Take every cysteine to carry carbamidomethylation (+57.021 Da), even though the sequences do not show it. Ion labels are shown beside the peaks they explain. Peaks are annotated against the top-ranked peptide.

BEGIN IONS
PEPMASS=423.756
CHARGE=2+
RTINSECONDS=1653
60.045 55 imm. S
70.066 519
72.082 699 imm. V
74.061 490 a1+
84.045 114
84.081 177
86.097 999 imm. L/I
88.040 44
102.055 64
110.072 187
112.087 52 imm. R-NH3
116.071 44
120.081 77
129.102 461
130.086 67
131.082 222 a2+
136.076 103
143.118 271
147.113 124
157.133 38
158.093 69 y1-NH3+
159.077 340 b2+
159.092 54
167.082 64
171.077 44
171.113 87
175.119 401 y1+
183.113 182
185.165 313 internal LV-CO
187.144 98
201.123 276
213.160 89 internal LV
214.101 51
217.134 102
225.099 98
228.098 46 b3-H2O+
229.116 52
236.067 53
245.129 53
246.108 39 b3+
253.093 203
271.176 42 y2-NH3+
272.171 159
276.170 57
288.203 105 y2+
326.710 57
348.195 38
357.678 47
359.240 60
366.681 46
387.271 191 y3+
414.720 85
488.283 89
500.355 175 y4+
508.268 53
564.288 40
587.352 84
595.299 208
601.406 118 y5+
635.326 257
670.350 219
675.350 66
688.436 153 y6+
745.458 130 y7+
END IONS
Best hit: TGSTLVIR, probability 99%
Measured neutral mass: 845.497 Da

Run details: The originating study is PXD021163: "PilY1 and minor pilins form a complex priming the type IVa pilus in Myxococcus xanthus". Sample species: Myxococcus xanthus DK 1622. The sample: strain: DK1622 derivative. Proteins were digested with trypsin. The measurements were made on Q Exactive.